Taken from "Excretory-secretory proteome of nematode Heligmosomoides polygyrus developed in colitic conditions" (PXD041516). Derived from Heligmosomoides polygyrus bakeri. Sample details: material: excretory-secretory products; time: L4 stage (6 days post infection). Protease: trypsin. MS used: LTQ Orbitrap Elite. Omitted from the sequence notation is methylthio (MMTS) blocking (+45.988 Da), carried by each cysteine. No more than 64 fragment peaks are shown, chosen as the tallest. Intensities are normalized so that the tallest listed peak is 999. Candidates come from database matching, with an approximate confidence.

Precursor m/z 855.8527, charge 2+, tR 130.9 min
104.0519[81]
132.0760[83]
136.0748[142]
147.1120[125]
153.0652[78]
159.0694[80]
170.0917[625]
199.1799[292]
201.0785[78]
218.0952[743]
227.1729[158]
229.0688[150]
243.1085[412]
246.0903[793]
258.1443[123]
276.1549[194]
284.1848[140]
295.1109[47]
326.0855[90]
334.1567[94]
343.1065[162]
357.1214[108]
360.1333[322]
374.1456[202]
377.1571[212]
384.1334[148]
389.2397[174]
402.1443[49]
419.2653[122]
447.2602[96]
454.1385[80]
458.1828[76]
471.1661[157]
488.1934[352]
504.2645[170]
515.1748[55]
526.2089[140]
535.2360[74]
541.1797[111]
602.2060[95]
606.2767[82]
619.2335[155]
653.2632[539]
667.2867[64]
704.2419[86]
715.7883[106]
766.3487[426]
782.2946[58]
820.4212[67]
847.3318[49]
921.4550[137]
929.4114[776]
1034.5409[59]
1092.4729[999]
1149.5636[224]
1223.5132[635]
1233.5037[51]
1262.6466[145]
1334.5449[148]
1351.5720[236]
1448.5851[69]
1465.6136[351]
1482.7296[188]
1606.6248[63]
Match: NMNQMYYICDIEK
Conf.: 99%
Calculated monoisotopic mass: 1709.6922 Da; Precursor error: -0.8 ppm; Explained intensity: 66%; Species: Heligmosomoides polygyrus; Neutral mass: 1709.691 Da
Peaks accounted for: 147.11 (y1) | 276.15 (y2) | 389.24 (y3) | 504.26 (y4) | 653.26 (y5) | 766.35 (y6) | 929.41 (y7) | 1092.47 (y8) | 1223.51 (y9) | 1351.57 (y10) | 1465.61 (y11) | 246.09 (b2) | 360.13 (b3) | 488.19 (b4) | 619.23 (b5) | 782.29 (b6) | 258.14 (y2-18) | 1334.54 (y10-17) | 667.29 (y10-18^2) | 1448.59 (y11-17) | 343.11 (b3-17) | 471.17 (b4-17) | 602.21 (b5-17) | 218.10 (a2) | 847.33 (parent-17^2) | 243.11 (internal NQ) | 295.11 (internal MY) | 541.18 (internal YICD) | 104.05 (M immonium) | 136.07 (Y immonium)